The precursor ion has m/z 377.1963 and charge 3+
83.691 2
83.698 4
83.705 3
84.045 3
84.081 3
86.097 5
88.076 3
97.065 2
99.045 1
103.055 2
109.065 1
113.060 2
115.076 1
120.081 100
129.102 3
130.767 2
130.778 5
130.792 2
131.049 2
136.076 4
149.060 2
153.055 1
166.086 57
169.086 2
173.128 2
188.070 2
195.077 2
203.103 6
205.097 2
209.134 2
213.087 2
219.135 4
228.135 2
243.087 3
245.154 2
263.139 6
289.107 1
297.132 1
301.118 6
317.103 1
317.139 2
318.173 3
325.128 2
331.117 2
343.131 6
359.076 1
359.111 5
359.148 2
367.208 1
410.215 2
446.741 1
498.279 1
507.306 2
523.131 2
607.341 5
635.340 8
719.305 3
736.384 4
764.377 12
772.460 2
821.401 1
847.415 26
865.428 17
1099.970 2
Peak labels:
| m/z | ion |
|---|---|
| 166.09 | y1 |
| 635.34 | b5 |
| 318.17 | b5²⁺ |
| 736.38 | b6 |
| 865.43 | b7 |
| 847.42 | b7-H2O |
| 607.34 | a5 |
| 84.05 | immonium E-H2O |
| 84.08 | immonium K-NH3 |
| 86.10 | immonium L/I |
| 120.08 | immonium F |
| 136.08 | immonium Y |
Assignment: KTLYETEVF
Match confidence: probable, 90%
PTMs: none | Formula: C53H80N10O17 | Calculated mass: 1128.5703 Da | Error: -2.8 ppm | Bond coverage: 4 of 8 | Source protein: Thyroxine-binding globulin (SERPINA7, P05543) | Position in protein: 151-159 | Organism: Homo sapiens | Measured neutral mass: 1128.567 Da

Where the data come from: The sample analysed here came from Homo sapiens. No protease step here; the peptides were measured undigested. MS/MS acquired on Q Exactive HF.